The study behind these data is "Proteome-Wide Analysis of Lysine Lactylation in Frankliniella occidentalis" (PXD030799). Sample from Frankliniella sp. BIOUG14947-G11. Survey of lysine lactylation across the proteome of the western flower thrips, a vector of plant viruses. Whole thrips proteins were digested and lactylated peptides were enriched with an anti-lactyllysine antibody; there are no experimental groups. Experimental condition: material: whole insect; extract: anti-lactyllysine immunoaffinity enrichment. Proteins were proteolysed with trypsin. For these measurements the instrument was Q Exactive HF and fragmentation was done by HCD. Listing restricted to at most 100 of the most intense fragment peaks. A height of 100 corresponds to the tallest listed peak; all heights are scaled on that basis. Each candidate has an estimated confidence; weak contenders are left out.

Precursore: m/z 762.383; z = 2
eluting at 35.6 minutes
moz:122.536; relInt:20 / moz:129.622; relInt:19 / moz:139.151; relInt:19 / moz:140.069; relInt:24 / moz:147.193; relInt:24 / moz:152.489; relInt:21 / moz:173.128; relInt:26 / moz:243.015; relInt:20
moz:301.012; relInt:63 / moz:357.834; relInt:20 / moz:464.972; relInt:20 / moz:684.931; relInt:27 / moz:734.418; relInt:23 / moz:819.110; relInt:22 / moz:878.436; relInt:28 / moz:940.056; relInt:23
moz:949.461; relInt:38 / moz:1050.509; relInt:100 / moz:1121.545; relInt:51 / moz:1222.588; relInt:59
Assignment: LSTTATATWDEK[Lactyl]K
Reliability: long shot, 20%
Runners-up: LSTTATATWDEKK[Lactyl] (long shot, 15%); anything else (likely, 65%)
Localization is not certain.
Measured neutral mass: 1522.751 Da
Matched peaks (top candidate): 173.128 -> a2, 949.461 -> y7, 1050.509 -> y8, 1121.545 -> y9, 1222.588 -> y10